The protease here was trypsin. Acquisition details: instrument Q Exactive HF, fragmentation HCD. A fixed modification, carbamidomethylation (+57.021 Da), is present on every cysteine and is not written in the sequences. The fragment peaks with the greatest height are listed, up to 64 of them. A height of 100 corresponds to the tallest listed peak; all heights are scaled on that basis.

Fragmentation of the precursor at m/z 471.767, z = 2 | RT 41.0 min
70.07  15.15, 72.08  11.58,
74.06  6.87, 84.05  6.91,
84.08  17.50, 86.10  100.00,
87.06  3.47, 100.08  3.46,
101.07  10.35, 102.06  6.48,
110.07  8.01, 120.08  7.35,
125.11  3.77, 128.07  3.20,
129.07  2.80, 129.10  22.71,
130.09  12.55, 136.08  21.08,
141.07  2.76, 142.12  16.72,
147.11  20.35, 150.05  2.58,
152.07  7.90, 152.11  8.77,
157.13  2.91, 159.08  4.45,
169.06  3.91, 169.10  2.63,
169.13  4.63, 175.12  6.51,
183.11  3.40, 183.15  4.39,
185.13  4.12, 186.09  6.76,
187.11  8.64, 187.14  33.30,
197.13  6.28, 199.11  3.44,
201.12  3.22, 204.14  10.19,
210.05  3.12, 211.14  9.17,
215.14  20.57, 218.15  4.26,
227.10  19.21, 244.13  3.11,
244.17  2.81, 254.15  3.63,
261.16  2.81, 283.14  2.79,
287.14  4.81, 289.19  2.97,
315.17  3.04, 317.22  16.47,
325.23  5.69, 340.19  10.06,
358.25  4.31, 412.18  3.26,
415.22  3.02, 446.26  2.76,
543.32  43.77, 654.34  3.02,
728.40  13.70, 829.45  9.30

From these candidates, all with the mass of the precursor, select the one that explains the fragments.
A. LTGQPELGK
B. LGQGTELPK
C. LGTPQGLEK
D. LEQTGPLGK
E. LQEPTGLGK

The peptide is LTGQPELGK (A).

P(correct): 99%
Marked peaks:
147.11	y1
204.14	y2
317.22	y3
446.26	y4
543.32	y5
728.40	y7
829.45	y8
415.22	y8++
215.14	b2
129.10	y1-H2O
130.09	y1-NH3
187.11	y2-NH3
654.34	y6-NH3
197.13	b2-H2O
254.15	b3-H2O
187.14	a2
244.17	a3
141.07	int. TG-H2O
159.08	int. TG
186.09	int. GQ
199.11	int. PE-CO
227.10	int. PE
287.14	int. TGQ
340.19	int. PEL
412.18	int. GQPE
70.07	Imm-P
74.06	Imm-T
84.05	Imm-E-H2O
84.08	Imm-K-NH3
86.10	Imm-L/I
101.07	Imm-Q
102.06	Imm-E